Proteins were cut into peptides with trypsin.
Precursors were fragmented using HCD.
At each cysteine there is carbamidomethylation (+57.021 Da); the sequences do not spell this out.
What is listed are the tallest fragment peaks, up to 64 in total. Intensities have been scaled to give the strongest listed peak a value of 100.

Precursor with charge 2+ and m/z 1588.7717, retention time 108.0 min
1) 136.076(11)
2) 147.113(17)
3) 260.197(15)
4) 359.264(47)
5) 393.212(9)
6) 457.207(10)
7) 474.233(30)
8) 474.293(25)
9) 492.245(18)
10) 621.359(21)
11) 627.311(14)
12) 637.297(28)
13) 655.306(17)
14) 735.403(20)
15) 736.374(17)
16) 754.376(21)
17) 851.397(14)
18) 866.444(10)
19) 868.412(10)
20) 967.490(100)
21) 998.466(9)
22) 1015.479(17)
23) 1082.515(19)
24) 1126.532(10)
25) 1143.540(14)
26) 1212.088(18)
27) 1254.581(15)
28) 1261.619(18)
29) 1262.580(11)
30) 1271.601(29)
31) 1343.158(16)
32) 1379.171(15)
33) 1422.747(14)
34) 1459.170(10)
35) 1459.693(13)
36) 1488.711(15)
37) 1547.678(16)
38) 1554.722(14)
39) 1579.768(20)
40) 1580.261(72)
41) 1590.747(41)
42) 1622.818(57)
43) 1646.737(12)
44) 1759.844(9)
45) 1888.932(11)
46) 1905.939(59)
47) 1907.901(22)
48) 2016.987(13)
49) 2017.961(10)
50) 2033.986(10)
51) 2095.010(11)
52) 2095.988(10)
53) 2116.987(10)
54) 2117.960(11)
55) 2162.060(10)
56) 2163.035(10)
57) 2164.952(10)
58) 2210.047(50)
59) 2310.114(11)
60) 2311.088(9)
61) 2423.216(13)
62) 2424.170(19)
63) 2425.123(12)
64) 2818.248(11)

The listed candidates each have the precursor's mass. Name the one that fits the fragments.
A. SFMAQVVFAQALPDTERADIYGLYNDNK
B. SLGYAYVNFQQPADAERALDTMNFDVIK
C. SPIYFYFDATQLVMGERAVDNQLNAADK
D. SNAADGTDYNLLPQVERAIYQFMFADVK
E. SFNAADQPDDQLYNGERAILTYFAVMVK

The peptide is SLGYAYVNFQQPADAERALDTMNFDVIK (B). Matched fragment ions of the b and y series: 1 for A, 31 for B, 1 for C, 2 for D and 2 for E.

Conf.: 99%
Peak annotations: 967.490 is y8; 1580.261 is prec-NH3++; 1905.939 is y17; 1622.818 is y14; 2210.047 is b20; 359.264 is y3; 474.233 is b5-H2O; 1271.601 is b11; 637.297 is b6-H2O; 474.293 is y4; 754.376 is b7; 621.359 is y5; 735.403 is y6; 1579.768 is prec-H2O++; 1082.515 is y9; 1212.088 is y21++; 492.245 is b5; 1261.619 is y22++; 655.306 is b6; 736.374 is b7-H2O; 147.113 is y1; 1015.479 is b9; 1343.158 is y23++; 1488.711 is y26++; 1254.581 is b11-NH3; 260.197 is y2; 1554.722 is b14; 851.397 is b8-NH3; 1422.747 is y12; 627.311 is a6; 1143.540 is b10; 2016.987 is y18-NH3; 2425.123 is b22-NH3; 2818.248 is b25; 136.076 is immonium Y; 2095.010 is b19; 866.444 is y7; 1126.532 is b10-NH3; 868.412 is b8; 1459.170 is b26++; 2033.986 is y18; 2162.060 is y19; 2311.088 is b21; 998.466 is b9-NH3